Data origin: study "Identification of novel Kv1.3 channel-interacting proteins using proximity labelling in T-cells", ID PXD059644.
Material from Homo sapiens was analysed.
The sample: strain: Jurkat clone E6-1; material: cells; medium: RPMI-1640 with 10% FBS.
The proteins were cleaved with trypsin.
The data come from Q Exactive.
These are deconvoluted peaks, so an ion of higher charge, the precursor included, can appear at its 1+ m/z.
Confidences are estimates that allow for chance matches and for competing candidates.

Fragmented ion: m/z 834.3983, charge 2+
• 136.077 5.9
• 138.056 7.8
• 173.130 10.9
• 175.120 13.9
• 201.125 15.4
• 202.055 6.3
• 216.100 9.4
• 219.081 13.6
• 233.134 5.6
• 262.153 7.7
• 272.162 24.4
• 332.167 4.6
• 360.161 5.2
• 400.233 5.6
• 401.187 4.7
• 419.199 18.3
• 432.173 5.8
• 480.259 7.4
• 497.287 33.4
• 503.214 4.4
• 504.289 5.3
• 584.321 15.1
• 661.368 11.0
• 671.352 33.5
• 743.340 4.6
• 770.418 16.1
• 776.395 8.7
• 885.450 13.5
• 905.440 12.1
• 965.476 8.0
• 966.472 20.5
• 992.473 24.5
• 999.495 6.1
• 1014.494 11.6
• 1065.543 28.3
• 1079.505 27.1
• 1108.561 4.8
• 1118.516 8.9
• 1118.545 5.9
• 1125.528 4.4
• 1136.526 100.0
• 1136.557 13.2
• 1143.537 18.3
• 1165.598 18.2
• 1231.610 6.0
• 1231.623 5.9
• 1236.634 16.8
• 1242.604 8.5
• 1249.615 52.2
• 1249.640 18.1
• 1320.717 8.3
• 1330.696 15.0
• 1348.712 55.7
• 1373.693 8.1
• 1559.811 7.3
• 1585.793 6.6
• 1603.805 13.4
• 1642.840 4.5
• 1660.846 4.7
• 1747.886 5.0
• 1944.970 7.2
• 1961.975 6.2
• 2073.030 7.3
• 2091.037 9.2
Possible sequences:
1) SLAM[Oxidation]LGSSEDNTALSR (0.99)
Mods: oxidation on M4
Formula: C66H114N20O28S
Cleavages seen: 11 of 15
Protein: Sorting nexin-1 (SNX1, Q13596)
Residues: 350-365
Protein's organism: Homo sapiens
Residues the ladder does not order: S1-L2, N11-L14
Assigned peaks: 175.12 y1; 262.15 y2; 661.37 y6; 776.40 y7; 905.44 y8; 992.47 y9; 1079.51 y10; 1136.53 y11; 1249.62 y12; 201.13 b2; 272.16 b3; 419.20 b4; 1118.52 y11-H2O; 1231.61 y12-H2O; 401.19 b4-H2O; 173.13 a2; 332.17 LAM[Oxidation] internal